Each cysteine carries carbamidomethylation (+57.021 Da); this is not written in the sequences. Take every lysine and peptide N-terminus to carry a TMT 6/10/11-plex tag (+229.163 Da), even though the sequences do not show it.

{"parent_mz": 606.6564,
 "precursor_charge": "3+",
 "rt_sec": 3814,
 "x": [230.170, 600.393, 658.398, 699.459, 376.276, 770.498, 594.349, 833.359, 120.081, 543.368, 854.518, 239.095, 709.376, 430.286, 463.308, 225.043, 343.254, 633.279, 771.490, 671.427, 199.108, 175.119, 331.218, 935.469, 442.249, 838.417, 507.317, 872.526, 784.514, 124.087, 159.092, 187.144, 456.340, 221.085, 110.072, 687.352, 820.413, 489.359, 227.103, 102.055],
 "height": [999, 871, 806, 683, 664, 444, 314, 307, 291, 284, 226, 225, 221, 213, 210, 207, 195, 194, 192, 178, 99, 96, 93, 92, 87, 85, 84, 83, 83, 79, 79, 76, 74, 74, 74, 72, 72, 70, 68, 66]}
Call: LLSDITIAESNCPR
Assignment confidence: confident, 99%
Mods: only the fixed ones
Molecular formula: C74[13C]4H133N20[15N]O26S
Calculated mass: 1816.9556 Da
From protein: Uncharacterized protein col6a3 isoform X1 (col6a3, A0AC58GGD6)
Location: 13000-13013
Organism: Danio rerio
Observed mass: 1816.947 Da
Order not fixed by the main ion series: A8-E9, S10-P13
Assigned peaks: 102.055 [imm. E]; 175.119 [y1+]; 230.170 [cleaved tag]; 343.254 [b1+]; 456.340 [b2+]; 543.368 [b3+]; 633.279 [y5+]; 658.398 [b4+]; 771.490 [b5+]; 833.359 [y7+]; 854.518 [b6-H2O+]; 872.526 [b6+]

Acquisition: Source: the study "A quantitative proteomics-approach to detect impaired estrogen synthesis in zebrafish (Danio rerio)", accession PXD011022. Source organism: Danio rerio. Experimental condition: material: testis; time: 21 days exposure. Cleaved with trypsin. These spectra were measured on Q Exactive.